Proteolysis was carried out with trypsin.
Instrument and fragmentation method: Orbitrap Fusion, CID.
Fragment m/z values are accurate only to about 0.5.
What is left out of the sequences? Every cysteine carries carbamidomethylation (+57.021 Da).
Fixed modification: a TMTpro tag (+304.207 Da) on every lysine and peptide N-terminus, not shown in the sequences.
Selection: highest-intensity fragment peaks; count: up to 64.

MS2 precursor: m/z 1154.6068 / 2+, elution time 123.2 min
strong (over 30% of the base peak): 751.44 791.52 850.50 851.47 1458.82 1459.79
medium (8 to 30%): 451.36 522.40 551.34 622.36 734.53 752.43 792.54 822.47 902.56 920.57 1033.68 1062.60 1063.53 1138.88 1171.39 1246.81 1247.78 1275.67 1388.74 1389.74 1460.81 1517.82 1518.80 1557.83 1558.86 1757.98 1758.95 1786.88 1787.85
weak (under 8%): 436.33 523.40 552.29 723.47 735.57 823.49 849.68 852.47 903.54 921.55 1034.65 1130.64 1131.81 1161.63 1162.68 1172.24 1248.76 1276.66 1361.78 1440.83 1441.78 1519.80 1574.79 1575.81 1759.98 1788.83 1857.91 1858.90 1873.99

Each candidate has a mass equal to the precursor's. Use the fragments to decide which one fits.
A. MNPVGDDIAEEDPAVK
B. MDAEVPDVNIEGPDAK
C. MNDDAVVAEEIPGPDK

Answer B: MDAEVPDVNIEGPDAK. b and y ions that find a matching peak: 7 for A, 24 for B and 6 for C.

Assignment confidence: very strong
Peaks accounted for:
850.50: b5
1458.82: y11
1459.79: y11 isotope
751.44: b4
791.52: y5
851.47: b5 isotope
522.40: y2
1062.60: b7
551.34: b2
1518.80: b11 isotope
1517.82: b11
1246.81: y9
920.57: y6
752.43: b4 isotope
1247.78: y9 isotope
792.54: y5 isotope
1063.53: b7 isotope
1758.95: a14
1787.85: b14 isotope
1388.74: b10
1786.88: b14
1757.98: y14
1389.74: b10 isotope
734.53: y4
1557.83: y12 or b12-17
1033.68: y7
451.36: y1
902.56: y6-18
822.47: a5
1275.67: b9
622.36: b3
921.55: y6 isotope
1276.66: b9 isotope
1575.81: b12 isotope
1574.79: b12
1441.78: y11-17
1130.64: y8-17
1161.63: b8
552.29: b2 isotope
1440.83: y11-18
723.47: a4
436.33: b1
1131.81: y8-17 isotope
1361.78: y10
1857.91: b15
1162.68: b8 isotope
735.57: y4 isotope